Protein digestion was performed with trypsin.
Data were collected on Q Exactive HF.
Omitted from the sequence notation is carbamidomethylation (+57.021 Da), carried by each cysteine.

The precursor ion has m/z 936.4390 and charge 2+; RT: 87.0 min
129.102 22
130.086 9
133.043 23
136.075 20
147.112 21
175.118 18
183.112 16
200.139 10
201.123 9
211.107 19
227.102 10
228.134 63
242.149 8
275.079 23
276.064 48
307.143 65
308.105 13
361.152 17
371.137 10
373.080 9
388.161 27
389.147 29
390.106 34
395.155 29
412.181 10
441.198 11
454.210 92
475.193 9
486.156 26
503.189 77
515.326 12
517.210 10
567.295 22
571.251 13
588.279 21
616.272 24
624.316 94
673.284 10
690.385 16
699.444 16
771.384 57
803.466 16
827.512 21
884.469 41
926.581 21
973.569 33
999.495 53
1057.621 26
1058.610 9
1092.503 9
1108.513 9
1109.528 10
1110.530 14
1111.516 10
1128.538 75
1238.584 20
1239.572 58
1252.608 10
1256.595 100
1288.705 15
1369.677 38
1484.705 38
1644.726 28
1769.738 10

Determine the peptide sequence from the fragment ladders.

For precursor m/z 936.4390 and charge 2+: neutral mass 1870.863 Da.

y ladder from the C-terminus, baseline water + proton = 19.018:
y1 147.112: +128.094 = K
y2 307.143: +160.031 = C(+57.02)
y3 454.210: +147.067 = F
y4 567.295: +113.085 = L/I
y5 624.316: +57.021 = G
y6 771.384: +147.068 = F
y7 884.469: +113.085 = L/I
y8 999.495: +115.026 = D
y9 1128.538: +129.043 = E
y10 1256.595: +128.057 = Q
y11 1369.677: +113.082 = L/I
y12 1484.705: +115.028 = D
y13 1644.726: +160.021 = C(+57.02)
Delta mass, final y ion to intact peptide (MH+): 227.14 = maybe A + R, or K + V, or L/I + N, or Q + V; order not shown

The b-ion series, read from the N-terminus, with a start of 1.007 (one proton):
b2 228.134: +227.127 = maybe A + R, or L/I + N, or Q + V; order not shown
b3 388.161: +160.027 = C(+57.02)
b4 503.189: +115.028 = D
b5 616.272: +113.083 = L/I

Sequence with mass gaps: [gap 227.127]CDLQEDLFGLFCK. Mass does not tell L from I, so L stands for either.

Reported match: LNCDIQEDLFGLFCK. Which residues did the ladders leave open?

The gap of 227.127 is LN, calculated 227.127.
Total: 1870.859 Da calculated, 1870.863 Da from the precursor.

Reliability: 0.99
Annotation: 129.102 = y1-H2O, 130.086 = y1-NH3, 133.043 = imm. C(cam), 147.112 = y1, 200.139 = a2, 211.107 = b2-NH3, 228.134 = b2, 242.149 = internal IQ, 275.079 = internal NC, 276.064 = internal CD, 307.143 = y2, 308.105 = internal FC, 371.137 = b3-NH3, 388.161 = b3, 389.147 = internal CDI, 390.106 = internal NCD, 454.210 = y3, 475.193 = a4, 503.189 = b4, 517.210 = internal CDIQ, 567.295 = y4, 588.279 = a5, 616.272 = b5, 624.316 = y5, 771.384 = y6, 884.469 = y7, 999.495 = y8, 1110.530 = y9-H2O, 1111.516 = y9-NH3, 1128.538 = y9, 1238.584 = y10-H2O, 1239.572 = y10-NH3, 1256.595 = y10, 1369.677 = y11, 1484.705 = y12, 1644.726 = y13